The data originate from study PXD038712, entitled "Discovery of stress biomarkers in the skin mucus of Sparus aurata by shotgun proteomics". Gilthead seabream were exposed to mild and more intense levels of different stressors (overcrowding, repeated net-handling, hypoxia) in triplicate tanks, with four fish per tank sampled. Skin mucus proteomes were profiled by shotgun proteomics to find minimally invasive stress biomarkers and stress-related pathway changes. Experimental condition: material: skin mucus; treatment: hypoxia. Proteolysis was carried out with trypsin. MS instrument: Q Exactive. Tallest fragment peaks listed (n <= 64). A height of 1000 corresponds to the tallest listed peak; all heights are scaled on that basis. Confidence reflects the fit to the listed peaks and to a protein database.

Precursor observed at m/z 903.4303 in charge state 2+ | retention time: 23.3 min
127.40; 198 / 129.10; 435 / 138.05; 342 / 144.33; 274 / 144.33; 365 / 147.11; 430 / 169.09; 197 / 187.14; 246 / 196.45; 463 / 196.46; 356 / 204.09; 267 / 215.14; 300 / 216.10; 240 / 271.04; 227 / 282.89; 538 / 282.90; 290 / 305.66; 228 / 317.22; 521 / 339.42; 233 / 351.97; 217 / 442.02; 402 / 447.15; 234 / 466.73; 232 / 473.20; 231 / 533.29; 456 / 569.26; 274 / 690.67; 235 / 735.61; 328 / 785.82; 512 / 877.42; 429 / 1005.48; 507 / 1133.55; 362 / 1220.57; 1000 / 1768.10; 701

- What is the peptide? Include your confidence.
  LTENQSQQSEQSEGLK [very high, 99%]

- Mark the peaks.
  y1-18	129.10
y1	147.11
a2	187.14
b2	215.14
y3	317.22
internal TENQ	473.20
y5	533.29
b5-17	569.26
y8	877.42
y9	1005.48
y10	1133.55
y11	1220.57

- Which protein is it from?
  Coiled-coil domain containing 88C (CCDC88C, A0A671X942), residues 1223 to 1238.

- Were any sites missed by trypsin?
  Missed sites: 0.